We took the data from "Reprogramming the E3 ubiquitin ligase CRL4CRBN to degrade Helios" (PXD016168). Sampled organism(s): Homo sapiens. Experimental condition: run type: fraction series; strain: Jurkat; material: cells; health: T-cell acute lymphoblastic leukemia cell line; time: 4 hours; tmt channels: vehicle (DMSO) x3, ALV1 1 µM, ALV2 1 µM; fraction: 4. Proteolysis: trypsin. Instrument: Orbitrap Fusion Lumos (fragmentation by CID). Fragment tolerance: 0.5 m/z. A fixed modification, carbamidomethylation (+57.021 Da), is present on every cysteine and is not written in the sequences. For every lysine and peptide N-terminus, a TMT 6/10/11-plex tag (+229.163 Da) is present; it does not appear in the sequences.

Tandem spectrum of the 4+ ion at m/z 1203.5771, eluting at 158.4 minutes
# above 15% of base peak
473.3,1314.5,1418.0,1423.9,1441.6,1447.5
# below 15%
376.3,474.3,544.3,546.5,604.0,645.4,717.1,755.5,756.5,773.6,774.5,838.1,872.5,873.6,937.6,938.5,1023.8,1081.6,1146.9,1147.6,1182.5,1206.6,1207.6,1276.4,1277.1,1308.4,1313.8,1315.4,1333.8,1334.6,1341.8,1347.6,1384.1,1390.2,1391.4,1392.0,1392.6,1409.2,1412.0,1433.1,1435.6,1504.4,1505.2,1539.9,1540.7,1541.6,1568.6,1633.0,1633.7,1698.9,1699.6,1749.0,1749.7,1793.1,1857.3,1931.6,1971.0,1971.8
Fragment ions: 376.3 [y1], 473.3 [y2], 474.3 [y2 isotope], 544.3 [y3], 546.5 [b5++], 604.0 [b6++], 645.4 [y4], 717.1 [b8++], 838.1 [b10++], 872.5 [y6], 873.6 [b11++], 937.6 [b12++], 1023.8 [b14++], 1146.9 [b16++], 1206.6 [b6], 1207.6 [b6 isotope], 1276.4 [b18++], 1333.8 [b19++], 1391.4 [b20++], 1441.6 [y24++], 1504.4 [b22++], 1539.9 [b23++], 1633.0 [b25++], 1633.7 [y28++]
Putative peptide: EFEVKDPELEAQGDDMVCDDPEAGEMTSENLVQTAPK (secure)
Chemical formula: C195[13C]12H327N46[15N]3O75S3 | Theoretical neutral mass: 4810.2756 Da | Intensity explained: 48% | Cleavages seen: 21 of 36 | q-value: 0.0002 | Protein: ATP-dependent RNA helicase DDX24 (DDX24, Q9GZR7)